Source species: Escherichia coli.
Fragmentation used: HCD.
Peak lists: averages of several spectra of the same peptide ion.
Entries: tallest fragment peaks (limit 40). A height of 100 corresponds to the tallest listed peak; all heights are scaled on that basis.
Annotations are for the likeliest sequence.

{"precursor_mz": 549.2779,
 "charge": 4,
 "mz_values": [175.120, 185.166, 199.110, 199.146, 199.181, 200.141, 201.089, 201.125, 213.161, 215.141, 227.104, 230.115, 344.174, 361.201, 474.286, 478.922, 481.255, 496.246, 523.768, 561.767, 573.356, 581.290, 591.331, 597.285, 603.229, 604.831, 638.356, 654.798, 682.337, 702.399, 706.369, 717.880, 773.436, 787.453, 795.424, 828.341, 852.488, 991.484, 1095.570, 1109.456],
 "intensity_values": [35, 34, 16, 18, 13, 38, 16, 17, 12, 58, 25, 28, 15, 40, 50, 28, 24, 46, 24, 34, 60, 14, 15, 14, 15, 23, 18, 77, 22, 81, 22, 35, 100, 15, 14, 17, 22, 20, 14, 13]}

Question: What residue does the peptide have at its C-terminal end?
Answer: Residue: arginine (R).

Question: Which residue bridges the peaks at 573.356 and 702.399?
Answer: Gap: 129.043 | Match: glutamate (E) | Residue mass: 129.043

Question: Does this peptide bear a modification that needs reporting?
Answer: No, none to report.

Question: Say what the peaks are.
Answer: 175.120 is y1; 361.201 is y2; 474.286 is y3; 573.356 is y4; 702.399 is y5; 773.436 is y6; 200.141 is b2; 481.255 is b5; 706.369 is b8; 991.484 is b11; 496.246 is b11++; 561.767 is b12++; 597.285 is b13++; 654.798 is b14++; 344.174 is y2-NH3; 185.166 is VL-CO internal; 201.089 is AE internal; 213.161 is VL internal; 603.229 is PMGMAD internal

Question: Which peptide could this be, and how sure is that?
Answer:
  AKSGHPGAPMGMADIAEVLWR - 0.99

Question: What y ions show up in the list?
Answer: y1, y2, y3, y4, y5 and y6.

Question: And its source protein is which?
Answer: Transketolase 1 (tktA, P27302), residues 22 to 42.

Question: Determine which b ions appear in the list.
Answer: b2, b5, b8, b11, b12, b13 and b14.